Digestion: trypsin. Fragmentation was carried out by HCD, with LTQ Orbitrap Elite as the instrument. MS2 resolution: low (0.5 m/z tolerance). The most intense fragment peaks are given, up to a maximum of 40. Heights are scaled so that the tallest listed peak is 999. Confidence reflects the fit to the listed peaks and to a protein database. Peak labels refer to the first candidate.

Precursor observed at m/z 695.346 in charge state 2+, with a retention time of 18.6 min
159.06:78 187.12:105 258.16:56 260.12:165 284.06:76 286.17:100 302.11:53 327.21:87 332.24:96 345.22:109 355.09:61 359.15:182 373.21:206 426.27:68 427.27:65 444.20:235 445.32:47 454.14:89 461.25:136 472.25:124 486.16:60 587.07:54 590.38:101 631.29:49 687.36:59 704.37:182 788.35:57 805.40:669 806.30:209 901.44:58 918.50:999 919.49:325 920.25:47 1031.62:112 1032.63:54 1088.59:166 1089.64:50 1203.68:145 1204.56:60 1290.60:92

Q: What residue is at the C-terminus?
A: Lysine, symbol K.

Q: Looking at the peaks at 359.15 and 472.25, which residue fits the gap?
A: The spacing comes out at 113.10. That corresponds to leucine or isoleucine (L/I), residue mass 113.08.

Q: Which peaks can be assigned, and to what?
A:
ion	m/z
y3 +GQK	332.24
y4 +E	461.25
y5 +E	590.38
y6 +N	704.37
y7 +T	805.40
y8 +I	918.50
y9 +I	1031.62
y10 +G	1088.59
y11 +D	1203.68
y12 +S	1290.60
b2 +VS	187.12
b3 +D	302.11
b4 +G	359.15
b5 +I	472.25
y2-NH3	258.16
y6-NH3	687.36
y7-NH3	788.35
b3-H2O	284.06
b5-H2O	454.14
a2	159.06
y4-NH3 or a5	444.20
y7 iso1	806.30
y8 iso1	919.49
y9 iso1	1032.63
y10 iso1	1089.64
y11 iso1	1204.56

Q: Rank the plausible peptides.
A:
1) VSDGIITNEEGQK | near certain

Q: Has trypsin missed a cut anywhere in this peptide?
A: It has none.

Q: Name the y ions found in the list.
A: y3, y4, y5, y6, y7, y8, y9, y10, y11 and y12.

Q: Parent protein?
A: Uncharacterized protein (Ccel_1170, B8I027, Ruminiclostridium cellulolyticum), residues 123 to 135.